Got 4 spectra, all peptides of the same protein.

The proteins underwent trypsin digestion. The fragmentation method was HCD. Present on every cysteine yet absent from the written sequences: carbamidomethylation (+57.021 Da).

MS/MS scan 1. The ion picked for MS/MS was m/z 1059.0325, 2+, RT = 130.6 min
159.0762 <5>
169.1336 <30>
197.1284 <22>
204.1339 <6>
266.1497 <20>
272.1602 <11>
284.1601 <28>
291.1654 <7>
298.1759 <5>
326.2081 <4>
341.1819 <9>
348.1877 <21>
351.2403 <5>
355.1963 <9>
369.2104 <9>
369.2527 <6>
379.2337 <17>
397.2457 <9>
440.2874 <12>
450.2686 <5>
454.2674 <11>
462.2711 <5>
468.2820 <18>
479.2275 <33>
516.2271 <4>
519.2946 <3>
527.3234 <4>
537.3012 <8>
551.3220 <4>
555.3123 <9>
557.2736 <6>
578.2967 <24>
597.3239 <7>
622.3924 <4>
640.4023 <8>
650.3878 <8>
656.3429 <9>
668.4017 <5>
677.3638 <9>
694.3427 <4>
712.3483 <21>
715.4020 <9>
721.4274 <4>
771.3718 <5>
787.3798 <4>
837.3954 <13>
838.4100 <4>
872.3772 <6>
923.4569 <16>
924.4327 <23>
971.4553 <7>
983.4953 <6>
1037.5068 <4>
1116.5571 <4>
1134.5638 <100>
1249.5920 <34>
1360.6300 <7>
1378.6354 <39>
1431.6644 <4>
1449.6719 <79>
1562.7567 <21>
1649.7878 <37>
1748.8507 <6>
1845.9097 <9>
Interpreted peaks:
- 204.1339: y2 +GK
- 291.1654: y3 +S
- 348.1877: y4 +G
- 479.2275: y5 +M
- 578.2967: y6 +V
- 677.3638: y7 +V
- 837.3954: y8 +C
- 924.4327: y9 +S
- 1037.5068: y10 +L
- 1134.5638: y11 +P
- 1249.5920: y12 +D
- 1378.6354: y13 +E
- 1449.6719: y14 +A
- 1562.7567: y15 +I
- 1649.7878: y16 +S
- 1748.8507: y17 +V
- 1845.9097: y18 +P
- 923.4569: y18++
- 159.0762: b2 +TG
- 272.1602: b3 +L
- 369.2104: b4 +P
- 468.2820: b5 +V
- 555.3123: b6 +S
- 668.4017: b7 +I
- 983.4953: b10 +AED
- 1116.5571: y11-H2O
- 1360.6300: y13-H2O
- 1431.6644: y14-H2O
- 450.2686: b5-H2O
- 537.3012: b6-H2O
- 650.3878: b7-H2O
- 721.4274: b8-H2O
- 440.2874: a5
- 640.4023: a7
- 169.1336: internal PV-CO
- 197.1284: internal PV
- 266.1497: internal PVS-H2O
- 284.1601: internal PVS
- 298.1759: internal PLS
- 397.2457: internal LPVS
- 557.2736: internal PLSCV
- 597.3239: internal PVSIAE
- 656.3429: internal PLSCVV
Peptide candidates:
  TGLPVSIAEDPLSCVVMGSGK - very strong, 99%

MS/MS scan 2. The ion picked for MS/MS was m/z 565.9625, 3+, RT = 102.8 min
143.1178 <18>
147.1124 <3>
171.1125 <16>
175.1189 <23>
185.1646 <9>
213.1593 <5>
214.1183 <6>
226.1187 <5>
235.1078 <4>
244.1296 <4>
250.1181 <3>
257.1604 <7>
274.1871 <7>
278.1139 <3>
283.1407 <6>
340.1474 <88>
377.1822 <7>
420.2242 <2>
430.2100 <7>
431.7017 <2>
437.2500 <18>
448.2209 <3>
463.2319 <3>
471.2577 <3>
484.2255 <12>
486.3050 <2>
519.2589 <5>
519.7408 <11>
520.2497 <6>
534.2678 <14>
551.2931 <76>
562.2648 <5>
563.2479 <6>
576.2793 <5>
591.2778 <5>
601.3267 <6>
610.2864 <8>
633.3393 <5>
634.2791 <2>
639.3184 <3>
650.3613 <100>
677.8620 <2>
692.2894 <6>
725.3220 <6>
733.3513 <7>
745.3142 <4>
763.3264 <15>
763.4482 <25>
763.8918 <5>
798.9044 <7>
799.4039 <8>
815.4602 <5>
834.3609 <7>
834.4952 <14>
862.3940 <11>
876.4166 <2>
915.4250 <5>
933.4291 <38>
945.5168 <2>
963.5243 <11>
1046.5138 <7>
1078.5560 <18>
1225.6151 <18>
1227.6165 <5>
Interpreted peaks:
- 175.1189: y1 +R
- 274.1871: y2 +V
- 437.2500: y3 +Y
- 551.2931: y4 +N
- 650.3613: y5 +V
- 763.4482: y6 +I
- 963.5243: y8 +EA
- 1078.5560: y9 +D
- 1225.6151: y10 +F
- 798.9044: y14++
- 171.1125: b2 +VA
- 471.2577: b5 +GDK
- 733.3513: b7 +FD
- 862.3940: b8 +E
- 431.7017: b8++
- 933.4291: b9 +A
- 1046.5138: b10 +I
- 257.1604: y2-NH3
- 420.2242: y3-NH3
- 534.2678: y4-NH3
- 633.3393: y5-NH3
- 945.5168: y8-H2O
- 915.4250: b9-H2O
- 143.1178: a2
- 185.1646: internal IV-CO
- 213.1593: internal IV
- 214.1183: internal VN
- 244.1296: internal DK
- 250.1181: internal NY-CO
- 278.1139: internal NY
- 377.1822: internal VNY
- 448.2209: internal GDKF
- 799.4039: y14++ isotope
Peptide candidates:
  VAGDKFDEAIVNYVR - very strong, 99%

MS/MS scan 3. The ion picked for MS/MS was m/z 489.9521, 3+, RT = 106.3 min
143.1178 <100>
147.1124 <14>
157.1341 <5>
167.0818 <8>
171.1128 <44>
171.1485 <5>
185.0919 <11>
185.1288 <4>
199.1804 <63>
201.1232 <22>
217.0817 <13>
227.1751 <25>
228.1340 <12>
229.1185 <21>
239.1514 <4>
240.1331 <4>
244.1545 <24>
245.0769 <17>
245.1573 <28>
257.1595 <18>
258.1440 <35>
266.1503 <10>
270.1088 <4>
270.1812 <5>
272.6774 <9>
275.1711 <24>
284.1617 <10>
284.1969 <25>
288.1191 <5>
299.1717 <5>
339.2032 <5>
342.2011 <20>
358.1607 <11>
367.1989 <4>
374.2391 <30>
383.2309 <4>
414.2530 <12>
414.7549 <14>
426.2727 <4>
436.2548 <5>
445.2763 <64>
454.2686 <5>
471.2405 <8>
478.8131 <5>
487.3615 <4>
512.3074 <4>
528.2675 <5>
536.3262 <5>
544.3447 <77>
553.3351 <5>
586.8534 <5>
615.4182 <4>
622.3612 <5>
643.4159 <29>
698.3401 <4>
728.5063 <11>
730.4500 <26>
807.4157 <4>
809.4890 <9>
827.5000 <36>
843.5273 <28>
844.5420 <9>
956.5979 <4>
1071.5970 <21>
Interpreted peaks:
- 147.1124: y1 +K
- 275.1711: y2 +Q
- 374.2391: y3 +V
- 445.2763: y4 +A
- 544.3447: y5 +V
- 272.6774: y5++
- 643.4159: y6 +V
- 730.4500: y7 +S
- 827.5000: y8 +P
- 414.2530: y8++
- 171.1128: b2 +GI
- 284.1969: b3 +I
- 512.3074: b5 +LD
- 257.1595: y2-H2O
- 258.1440: y2-NH3
- 809.4890: y8-H2O
- 143.1178: a2
- 167.0818: internal PS-H2O
- 185.0919: internal PS
- 201.1232: internal LD-CO
- 217.0817: internal DE-CO
- 228.1340: internal VQ
- 229.1185: internal LD
- 245.0769: internal DE
- 266.1503: internal PSV-H2O
- 270.1812: internal VVA
- 284.1617: internal PSV
- 299.1717: internal AVQ
- 342.2011: internal ILD
- 358.1607: internal LDE
- 383.2309: internal PSVV
- 454.2686: internal PSVVA
- 553.3351: internal PSVVAV
Peptide candidates:
  GIILDEPSVVAVQK - very strong, 99%
Probable co-eluting peptide: LLATDIDLQVLKK, 3+, precursor 490.64. Ions: b2 227.1751, y4 487.3615, y5 615.4182, y6 728.5063, y7 843.5273

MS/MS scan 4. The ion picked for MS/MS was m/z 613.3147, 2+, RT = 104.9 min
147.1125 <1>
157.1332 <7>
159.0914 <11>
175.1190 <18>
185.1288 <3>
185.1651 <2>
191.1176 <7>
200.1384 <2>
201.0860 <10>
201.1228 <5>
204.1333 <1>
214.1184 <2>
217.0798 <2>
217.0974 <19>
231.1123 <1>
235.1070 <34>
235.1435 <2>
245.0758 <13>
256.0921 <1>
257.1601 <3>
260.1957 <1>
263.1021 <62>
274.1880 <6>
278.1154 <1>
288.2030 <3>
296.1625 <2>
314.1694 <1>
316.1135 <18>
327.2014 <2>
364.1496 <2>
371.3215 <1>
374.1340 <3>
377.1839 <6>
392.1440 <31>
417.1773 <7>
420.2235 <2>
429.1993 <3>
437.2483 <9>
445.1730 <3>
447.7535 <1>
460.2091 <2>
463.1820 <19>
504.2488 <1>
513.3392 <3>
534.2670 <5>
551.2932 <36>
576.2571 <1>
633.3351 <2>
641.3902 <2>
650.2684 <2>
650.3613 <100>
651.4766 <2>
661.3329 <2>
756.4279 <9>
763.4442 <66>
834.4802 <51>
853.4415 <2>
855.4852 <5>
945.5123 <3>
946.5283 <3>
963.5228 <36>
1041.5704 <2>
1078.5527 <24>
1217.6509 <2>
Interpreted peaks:
- 175.1190: y1 +R
- 274.1880: y2 +V
- 437.2483: y3 +Y
- 551.2932: y4 +N
- 650.3613: y5 +V
- 763.4442: y6 +I
- 834.4802: y7 +A
- 963.5228: y8 +E
- 1078.5527: y9 +D
- 263.1021: b2 +FD
- 392.1440: b3 +E
- 463.1820: b4 +A
- 257.1601: y2-NH3
- 420.2235: y3-NH3
- 534.2670: y4-NH3
- 633.3351: y5-NH3
- 945.5123: y8-H2O
- 374.1340: b3-H2O
- 445.1730: b4-H2O
- 235.1070: a2
- 364.1496: a3
- 157.1332: internal AI-CO
- 185.1288: internal AI
- 201.0860: internal EA
- 214.1184: internal VN
- 217.0798: internal DE-CO
- 245.0758: internal DE
- 278.1154: internal NY
- 296.1625: internal EAI-H2O
- 314.1694: internal EAI
- 316.1135: internal DEA
- 327.2014: internal IVN
- 377.1839: internal VNY
- 429.1993: internal DEAI
Peptide candidates:
  FDEAIVNYVR - very strong, 99%

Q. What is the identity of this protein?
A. Cell shape-determining protein MreB (mreB, A0A150WCL3, Bdellovibrio bacteriovorus).

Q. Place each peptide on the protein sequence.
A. GIILDEPSVVAVQK (32-45), VAGDKFDEAIVNYVR (191-205), FDEAIVNYVR (196-205), TGLPVSIAEDPLSCVVMGSGK (313-333).

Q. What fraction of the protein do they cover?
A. Out of 347 residues, 50; that is 14%.